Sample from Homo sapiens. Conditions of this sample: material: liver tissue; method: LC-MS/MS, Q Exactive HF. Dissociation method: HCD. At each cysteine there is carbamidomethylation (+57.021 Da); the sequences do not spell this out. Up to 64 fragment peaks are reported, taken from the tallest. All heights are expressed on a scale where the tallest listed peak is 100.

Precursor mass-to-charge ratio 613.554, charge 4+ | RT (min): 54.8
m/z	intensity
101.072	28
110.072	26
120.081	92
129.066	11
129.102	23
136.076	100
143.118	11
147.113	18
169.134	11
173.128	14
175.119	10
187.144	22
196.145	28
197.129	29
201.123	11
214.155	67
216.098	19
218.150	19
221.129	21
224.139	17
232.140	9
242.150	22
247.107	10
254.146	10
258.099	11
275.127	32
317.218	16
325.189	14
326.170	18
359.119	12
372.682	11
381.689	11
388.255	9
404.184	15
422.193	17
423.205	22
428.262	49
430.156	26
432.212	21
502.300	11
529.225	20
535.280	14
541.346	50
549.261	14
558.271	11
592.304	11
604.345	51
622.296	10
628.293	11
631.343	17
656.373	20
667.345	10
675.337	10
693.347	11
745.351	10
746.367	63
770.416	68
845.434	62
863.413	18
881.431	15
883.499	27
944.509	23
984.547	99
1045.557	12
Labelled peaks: [(101.072, "imm(Q)"), (110.072, "imm(H)"), (120.081, "imm(F)"), (129.102, "y1-H2O"), (136.076, "imm(Y)"), (147.113, "y1"), (201.123, "y2-NH3"), (216.098, "internal SQ"), (218.150, "y2"), (242.150, "internal AVA"), (275.127, "b2"), (317.218, "y3"), (359.119, "internal DEN"), (381.689, "b7-H2O^2"), (388.255, "y4"), (404.184, "b3-H2O"), (422.193, "b3"), (430.156, "internal DENA"), (432.212, "b8-H2O^2"), (502.300, "y5"), (535.280, "b4"), (549.261, "b10-H2O^2"), (558.271, "b10^2"), (592.304, "b5"), (622.296, "b11^2"), (631.343, "y6"), (675.337, "b6-H2O"), (693.347, "b6"), (745.351, "b20^3"), (746.367, "y7"), (845.434, "y8"), (863.413, "b8-H2O"), (881.431, "b8"), (944.509, "y9"), (1045.557, "y10")]
Proposed peptides:
1) HHFLGTSTFSQYTVVDENAVAK - very high
Modified residues: none | Molecular formula: C110H163N29O35 | Theoretical neutral mass: 2450.1866 Da | Explained intensity: 52% | Bond coverage: 18 of 21 | Precursor neutral mass: 2450.187 Da